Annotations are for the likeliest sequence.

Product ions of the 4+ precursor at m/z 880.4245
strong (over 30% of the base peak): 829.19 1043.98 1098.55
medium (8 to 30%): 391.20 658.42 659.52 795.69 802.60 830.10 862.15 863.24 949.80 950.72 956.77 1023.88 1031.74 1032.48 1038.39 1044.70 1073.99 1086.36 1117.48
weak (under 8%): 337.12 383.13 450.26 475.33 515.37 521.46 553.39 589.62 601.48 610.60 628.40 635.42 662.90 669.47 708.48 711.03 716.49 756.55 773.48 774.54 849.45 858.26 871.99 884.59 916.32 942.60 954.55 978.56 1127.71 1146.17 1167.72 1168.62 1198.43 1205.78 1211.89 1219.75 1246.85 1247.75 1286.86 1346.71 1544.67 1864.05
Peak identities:
b3	391.20
y4	475.33
b6	658.42
b7	773.48
b15-H2O 2+	802.60
y14 2+	829.19
y24 3+	916.32
y16 2+	949.80
y25 3+	954.55
b19 2+	1044.70
y18 2+	1073.99
b10	1098.55
y19 2+	1117.48
Candidates, best first: {"[Carbamidomethyl]-GIYPAVDPLDSTSTM[Oxidation]LQPQIVGEEHYETAQR": "low"}

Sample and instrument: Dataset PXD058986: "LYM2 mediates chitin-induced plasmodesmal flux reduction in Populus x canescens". The sample analysed here came from Populus tremula x Populus alba. Sample conditions: strain: INRA 717-1B4; material: leaf; extract: chitin bead affinity pull-down, SDS-PAGE gel slice in-gel tryptic digest. The proteins underwent trypsin digestion. Instrument: LTQ Orbitrap Velos. MS2 resolution: low (0.5 m/z tolerance).